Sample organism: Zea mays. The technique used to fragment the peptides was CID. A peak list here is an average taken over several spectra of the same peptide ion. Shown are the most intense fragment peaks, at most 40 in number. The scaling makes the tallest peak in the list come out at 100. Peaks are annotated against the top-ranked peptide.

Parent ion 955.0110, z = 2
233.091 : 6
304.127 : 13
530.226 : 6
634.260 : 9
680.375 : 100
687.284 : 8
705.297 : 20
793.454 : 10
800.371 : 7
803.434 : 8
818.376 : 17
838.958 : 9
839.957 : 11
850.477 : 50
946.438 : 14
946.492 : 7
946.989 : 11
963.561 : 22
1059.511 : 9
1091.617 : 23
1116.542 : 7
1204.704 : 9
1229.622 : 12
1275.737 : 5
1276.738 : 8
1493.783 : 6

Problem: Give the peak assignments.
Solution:
680.375,y6
793.454,y7 +I
850.477,y8 +G
963.561,y9 +L
1091.617,y10 +Q
1204.704,y11 +I
1275.737,y12 +A
803.434,y15^2 +IGC[+57.0215]
838.958,y16^2 +A
233.091,b2 +TM
304.127,b3 +A
634.260,b6 +IGC[+57.0215]
705.297,b7 +A
818.376,b8 +I
946.438,b9 +Q
1059.511,b10 +L
1116.542,b11 +G
1229.622,b12 +I
687.284,b7-H2O
800.371,b8-H2O
946.492,precursor-NH3^2
946.989,precursor-NH3^2 13C
1276.738,y12 13C

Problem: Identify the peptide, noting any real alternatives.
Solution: {"TMAIGC[+57.0215]AIQLGIPSAIHR": "near certain, 99%"}

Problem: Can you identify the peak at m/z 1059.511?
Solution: What appears at m/z 1059.511 is b10, namely the first 10 residues (TMAIGCAIQL), charge 1+.

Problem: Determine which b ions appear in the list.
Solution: b2, b3, b6, b7, b8, b9, b10, b11 and b12.